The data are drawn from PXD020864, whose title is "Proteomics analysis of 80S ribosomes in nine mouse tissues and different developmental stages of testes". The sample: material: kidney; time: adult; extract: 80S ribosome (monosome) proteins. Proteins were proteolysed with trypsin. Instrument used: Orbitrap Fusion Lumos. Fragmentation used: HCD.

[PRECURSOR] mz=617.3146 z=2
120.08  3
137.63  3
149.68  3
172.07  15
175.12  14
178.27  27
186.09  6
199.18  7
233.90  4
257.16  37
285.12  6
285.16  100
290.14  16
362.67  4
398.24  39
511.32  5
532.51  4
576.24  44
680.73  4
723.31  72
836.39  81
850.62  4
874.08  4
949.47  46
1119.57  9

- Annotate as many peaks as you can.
  175.12 -> y1, 290.14 -> y2, 576.24 -> y5, 723.31 -> y6, 836.39 -> y7, 949.47 -> y8, 1119.57 -> y10, 172.07 -> b2, 285.16 -> b3, 398.24 -> b4, 511.32 -> b5, 257.16 -> a3, 120.08 -> imm(F)

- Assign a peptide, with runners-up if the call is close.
  (+43.01)-AGLILFGNDDR 0.90

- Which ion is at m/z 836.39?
  The peak at m/z 836.39 is the ion y7, which here means the last 7 residues (LFGNDDR), charge 1+.

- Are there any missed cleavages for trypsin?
  No, none.

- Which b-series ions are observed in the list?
  b2, b3, b4 and b5.

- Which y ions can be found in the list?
  y1, y2, y5, y6, y7, y8 and y10.